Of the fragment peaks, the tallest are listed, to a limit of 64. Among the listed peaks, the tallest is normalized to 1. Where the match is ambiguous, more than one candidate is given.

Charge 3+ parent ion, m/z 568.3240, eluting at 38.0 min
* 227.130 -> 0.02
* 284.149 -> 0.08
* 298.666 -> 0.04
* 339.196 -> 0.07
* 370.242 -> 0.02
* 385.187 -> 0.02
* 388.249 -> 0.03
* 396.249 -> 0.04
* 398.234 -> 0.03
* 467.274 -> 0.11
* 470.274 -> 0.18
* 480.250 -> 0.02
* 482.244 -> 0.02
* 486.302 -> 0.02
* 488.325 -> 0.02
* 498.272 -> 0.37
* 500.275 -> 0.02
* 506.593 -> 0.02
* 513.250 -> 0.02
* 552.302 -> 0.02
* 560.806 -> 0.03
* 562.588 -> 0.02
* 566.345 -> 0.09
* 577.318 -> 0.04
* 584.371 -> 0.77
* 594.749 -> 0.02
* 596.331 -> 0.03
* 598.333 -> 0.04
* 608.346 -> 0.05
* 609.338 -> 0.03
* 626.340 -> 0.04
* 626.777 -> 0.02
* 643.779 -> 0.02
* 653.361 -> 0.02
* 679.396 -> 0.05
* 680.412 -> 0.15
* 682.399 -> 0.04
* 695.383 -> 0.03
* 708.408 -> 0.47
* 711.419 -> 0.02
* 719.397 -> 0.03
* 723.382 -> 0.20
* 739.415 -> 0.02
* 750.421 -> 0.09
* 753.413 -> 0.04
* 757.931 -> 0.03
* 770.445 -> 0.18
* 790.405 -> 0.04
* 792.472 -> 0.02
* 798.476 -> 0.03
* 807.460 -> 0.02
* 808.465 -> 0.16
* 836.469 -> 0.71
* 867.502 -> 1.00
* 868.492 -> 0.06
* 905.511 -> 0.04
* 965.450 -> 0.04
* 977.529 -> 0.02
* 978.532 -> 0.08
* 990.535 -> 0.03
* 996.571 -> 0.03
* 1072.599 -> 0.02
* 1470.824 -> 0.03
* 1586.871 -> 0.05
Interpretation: GRNGIPIQPWPVKAAV - 99%
Mods: none
Calculated monoisotopic mass: 1701.9679 Da
Intensity explained: 75%
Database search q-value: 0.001
Protein: 2'-5'-oligoadenylate synthase 3 (OAS3, Q9Y6K5)
Position in protein: 1072-1087
What each peak is:
* 227.130 -> 0.02 <n/a>
* 284.149 -> 0.08 <n/a>
* 298.666 -> 0.04 <n/a>
* 339.196 -> 0.07 <PIQ internal>
* 370.242 -> 0.02 <y4-H2O+>
* 385.187 -> 0.02 <b4+>
* 388.249 -> 0.03 <y4+>
* 396.249 -> 0.04 <n/a>
* 398.234 -> 0.03 <n/a>
* 467.274 -> 0.11 <b9++>
* 470.274 -> 0.18 <a5+>
* 480.250 -> 0.02 <b5-H2O+>
* 482.244 -> 0.02 <n/a>
* 486.302 -> 0.02 <n/a>
* 488.325 -> 0.02 <n/a>
* 498.272 -> 0.37 <b5+>
* 500.275 -> 0.02 <n/a>
* 506.593 -> 0.02 <n/a>
* 513.250 -> 0.02 <n/a>
* 552.302 -> 0.02 <n/a>
* 560.806 -> 0.03 <n/a>
* 562.588 -> 0.02 <n/a>
* 566.345 -> 0.09 <n/a>
* 577.318 -> 0.04 <b6-H2O+>
* 584.371 -> 0.77 <y6+>
* 594.749 -> 0.02 <n/a>
* 596.331 -> 0.03 <n/a>
* 598.333 -> 0.04 <n/a>
* 608.346 -> 0.05 <PWPVK internal>
* 609.338 -> 0.03 <n/a>
* 626.340 -> 0.04 <n/a>
* 626.777 -> 0.02 <n/a>
* 643.779 -> 0.02 <n/a>
* 653.361 -> 0.02 <n/a>
* 679.396 -> 0.05 <PWPVKA internal>
* 680.412 -> 0.15 <a7+>
* 682.399 -> 0.04 <n/a>
* 695.383 -> 0.03 <n/a>
* 708.408 -> 0.47 <b7+>
* 711.419 -> 0.02 <n/a>
* 719.397 -> 0.03 <n/a>
* 723.382 -> 0.20 <n/a>
* 739.415 -> 0.02 <n/a>
* 750.421 -> 0.09 <n/a>
* 753.413 -> 0.04 <y7-NH3+>
* 757.931 -> 0.03 <b14++>
* 770.445 -> 0.18 <y7+>
* 790.405 -> 0.04 <n/a>
* 792.472 -> 0.02 <n/a>
* 798.476 -> 0.03 <n/a>
* 807.460 -> 0.02 <n/a>
* 808.465 -> 0.16 <a8+>
* 836.469 -> 0.71 <b8+>
* 867.502 -> 1.00 <y8+>
* 868.492 -> 0.06 <y8+ 13C>
* 905.511 -> 0.04 <n/a>
* 965.450 -> 0.04 <n/a>
* 977.529 -> 0.02 <n/a>
* 978.532 -> 0.08 <y9-NH3+>
* 990.535 -> 0.03 <n/a>
* 996.571 -> 0.03 <n/a>
* 1072.599 -> 0.02 <n/a>
* 1470.824 -> 0.03 <n/a>
* 1586.871 -> 0.05 <n/a>

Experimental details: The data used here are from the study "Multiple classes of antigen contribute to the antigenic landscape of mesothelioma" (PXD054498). Sample origin: Homo sapiens. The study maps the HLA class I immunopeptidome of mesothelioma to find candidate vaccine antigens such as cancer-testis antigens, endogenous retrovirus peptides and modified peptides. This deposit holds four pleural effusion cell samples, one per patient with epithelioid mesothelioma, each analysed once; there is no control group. The sample: material: pleural effusion cells; clinical group: epithelioid malignant pleural mesothelioma; extract: HLA class I peptides (W6/32 immunoprecipitation). The samples were not digested with a protease. The instrument was Bruker Daltonics timsTOF series.